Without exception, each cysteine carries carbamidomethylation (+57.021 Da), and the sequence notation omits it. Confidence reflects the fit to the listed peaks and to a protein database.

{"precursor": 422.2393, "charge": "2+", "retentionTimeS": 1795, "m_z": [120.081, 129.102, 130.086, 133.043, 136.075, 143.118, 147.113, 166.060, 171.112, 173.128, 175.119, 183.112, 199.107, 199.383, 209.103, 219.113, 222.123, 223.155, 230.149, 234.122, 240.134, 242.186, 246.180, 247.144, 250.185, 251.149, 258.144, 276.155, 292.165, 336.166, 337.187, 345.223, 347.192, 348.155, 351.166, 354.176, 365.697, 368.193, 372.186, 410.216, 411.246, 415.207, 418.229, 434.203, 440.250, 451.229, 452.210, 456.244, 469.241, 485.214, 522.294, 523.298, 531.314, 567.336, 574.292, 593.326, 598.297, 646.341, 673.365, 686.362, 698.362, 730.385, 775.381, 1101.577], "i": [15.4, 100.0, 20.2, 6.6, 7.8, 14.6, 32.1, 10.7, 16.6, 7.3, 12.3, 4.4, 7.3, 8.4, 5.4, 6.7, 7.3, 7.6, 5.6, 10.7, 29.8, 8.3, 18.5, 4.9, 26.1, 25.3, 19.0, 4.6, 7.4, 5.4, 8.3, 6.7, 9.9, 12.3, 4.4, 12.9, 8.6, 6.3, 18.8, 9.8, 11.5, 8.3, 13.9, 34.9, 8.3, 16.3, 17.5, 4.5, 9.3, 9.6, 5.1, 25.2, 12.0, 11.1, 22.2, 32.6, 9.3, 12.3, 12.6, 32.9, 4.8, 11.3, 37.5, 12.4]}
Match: LHAFEVK
Match probability: 99%
Runners-up: none
Mods: none | Molecular formula: C40H62N10O10 | Theoretical neutral mass: 842.4650 Da | Mass error: -1.2 ppm | Explained intensity: 33% | Bonds covered: 5 of 6 | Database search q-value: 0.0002 | Neutral mass: 842.464 Da | Residues whose order the peaks leave open: F4-E5
Fragment matches:
mz,ion
120.081,Imm-F
129.102,y1-H2O
130.086,y1-NH3
147.113,y1
223.155,a2
246.180,y2
251.149,b2
348.155,int. AFE
365.697,y6^2
485.214,int. HAFE
522.294,y4
593.326,y5
598.297,b5
730.385,y6
Likely interfering peptide: EKNPLPTKEDIAAEK (4+), giving b2 258.144, y2 276.155, y3 347.192, b3 372.186, y4 418.229, b4 469.241, y5 531.314, y6 646.341, y7 775.381, y10 1101.577

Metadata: Organism: Schistosoma mansoni. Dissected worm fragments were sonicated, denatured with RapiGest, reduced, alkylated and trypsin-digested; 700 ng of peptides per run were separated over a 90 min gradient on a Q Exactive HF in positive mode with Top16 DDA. Experimental condition: material: esophageal fragment of adult worm; time: adult, 45 days after mouse infection. The digest was prepared with trypsin. Acquisition instrument: Q Exactive HF.